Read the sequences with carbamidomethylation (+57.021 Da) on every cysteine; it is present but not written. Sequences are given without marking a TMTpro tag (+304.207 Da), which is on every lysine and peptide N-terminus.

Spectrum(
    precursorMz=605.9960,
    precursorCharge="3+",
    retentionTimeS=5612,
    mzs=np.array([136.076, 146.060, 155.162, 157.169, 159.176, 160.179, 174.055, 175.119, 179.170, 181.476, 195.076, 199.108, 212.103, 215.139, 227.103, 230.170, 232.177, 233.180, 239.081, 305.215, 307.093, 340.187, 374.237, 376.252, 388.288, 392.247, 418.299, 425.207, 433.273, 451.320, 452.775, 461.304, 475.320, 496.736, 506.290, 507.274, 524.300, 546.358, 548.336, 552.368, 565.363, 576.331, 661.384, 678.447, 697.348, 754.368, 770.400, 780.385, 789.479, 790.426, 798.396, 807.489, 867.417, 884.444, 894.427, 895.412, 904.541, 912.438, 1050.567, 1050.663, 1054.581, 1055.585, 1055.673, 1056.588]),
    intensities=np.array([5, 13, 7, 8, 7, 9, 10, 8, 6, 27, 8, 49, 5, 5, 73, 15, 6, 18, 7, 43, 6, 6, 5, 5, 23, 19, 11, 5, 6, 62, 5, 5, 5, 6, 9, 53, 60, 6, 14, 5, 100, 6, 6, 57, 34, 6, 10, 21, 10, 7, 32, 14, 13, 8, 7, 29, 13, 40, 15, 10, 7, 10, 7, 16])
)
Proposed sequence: SDW[Trp->Kynurenin]TNPEINK
Confidence: good
Elemental formula: C67[13C]14H128N16[15N]4O26
Calculated mass: 1814.9660 Da
Order not shown by the fragments: none
Matched peaks:
ion	m/z
int. PE-CO	199.108
int. NP	212.103
int. PE	227.103
intact tag	305.215
int. PEI	340.187
b_1	392.247
y_1	451.320
y_5++	452.775
b_2	507.274
y_2-NH3	548.336
y_2	565.363
y_3	678.447
b_3	697.348
a_4	770.400
b_4-H2O	780.385
y_4-H2O	789.479
b_4	798.396
y_4	807.489
a_5	884.444
b_5-H2O	894.427
b_5-NH3	895.412
y_5	904.541
b_5	912.438

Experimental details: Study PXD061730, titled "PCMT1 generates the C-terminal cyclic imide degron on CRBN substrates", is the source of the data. Organisms in this study: Homo sapiens and Mus musculus. Sample conditions: run type: fraction series; material: hippocampus; tmt channels: wild type and Crbn knockout mice (4 each); fraction: 4. For digestion, trypsin was used. Instrument = Orbitrap Eclipse; fragmentation = HCD.